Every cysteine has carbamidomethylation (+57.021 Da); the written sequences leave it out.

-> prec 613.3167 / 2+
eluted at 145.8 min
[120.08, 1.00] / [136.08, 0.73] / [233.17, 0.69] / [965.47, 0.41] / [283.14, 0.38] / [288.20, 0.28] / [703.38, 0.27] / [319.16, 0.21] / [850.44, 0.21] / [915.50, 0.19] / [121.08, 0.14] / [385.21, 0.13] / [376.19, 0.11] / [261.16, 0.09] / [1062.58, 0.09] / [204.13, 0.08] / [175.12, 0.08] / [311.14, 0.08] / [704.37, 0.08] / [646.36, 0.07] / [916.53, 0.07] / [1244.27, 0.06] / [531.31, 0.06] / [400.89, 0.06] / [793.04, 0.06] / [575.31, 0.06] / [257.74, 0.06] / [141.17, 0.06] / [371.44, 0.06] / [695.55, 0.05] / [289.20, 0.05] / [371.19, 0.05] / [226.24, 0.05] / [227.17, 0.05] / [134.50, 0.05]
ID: FIDFGAATDLR (prob. 99%)
Precursor mass error: +4.0 ppm
Cleavages seen: 4 of 10
Protein's organism: Physcomitrium patens
Measured neutral mass: 1224.619 Da
Order taken from the database: F1-I2, F4-D9
Peak assignments: F immonium = 120.08, y1 = 175.12, a2 = 233.17, b2 = 261.16, y2 = 288.20, b3 = 376.19, y8 = 850.44, y9 = 965.47

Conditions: The origin of the sample is Physcomitrium patens. The study asks how loss of the plastid/mitochondrial glutathione reductase GR1 affects the moss proteome and redox balance. Wild-type background (redox sensor line) and gr1 knockout protonema were metabolically labelled with 15N and mixed, under low light or after 1 h of high light, with one label swap per light condition. Experimental condition: material: protonema; treatment: low light; mixed genotypes: wild type background (plastid roGFP2 sensor line) and gr1 knockout. Enzyme used for proteolysis: trypsin. Tandem mass spectra were obtained on Q Exactive by means of HCD fragmentation.